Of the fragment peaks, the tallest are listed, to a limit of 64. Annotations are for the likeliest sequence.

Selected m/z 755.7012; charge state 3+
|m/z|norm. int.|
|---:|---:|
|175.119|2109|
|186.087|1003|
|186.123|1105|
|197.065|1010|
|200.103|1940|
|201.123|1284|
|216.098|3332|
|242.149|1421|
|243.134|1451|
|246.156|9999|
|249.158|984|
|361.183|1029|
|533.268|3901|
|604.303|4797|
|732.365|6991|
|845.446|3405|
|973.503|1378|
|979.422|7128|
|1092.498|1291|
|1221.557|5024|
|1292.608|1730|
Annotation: {"175.119": "y1", "246.156": "y2", "361.183": "y3", "533.268": "y5", "604.303": "y6", "732.365": "y7", "845.446": "y8", "973.503": "y9", "979.422": "b8", "1092.498": "b9", "1221.557": "b10", "1292.608": "b11", "249.158": "a2", "200.103": "internal-AQ", "242.149": "internal-QL", "243.134": "internal-LE"}
Shortlist: {"YLNRDMADLEAQLQAATDAR": 0.99}
Mods: none
Formula: C94H153N29O34S
Precursor mass error: -1.7 ppm
Share of listed intensity explained: 88%
Backbone bonds with an ion: 11 of 19
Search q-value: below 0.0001
Neutral mass: 2264.082 Da

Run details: The sample material stems from Microbacterium sp. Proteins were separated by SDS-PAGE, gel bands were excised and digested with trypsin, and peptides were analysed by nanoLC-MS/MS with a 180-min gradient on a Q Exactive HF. Recorded for this sample: strain: HG3. Digestion was done with trypsin. Instrument | Q Exactive HF.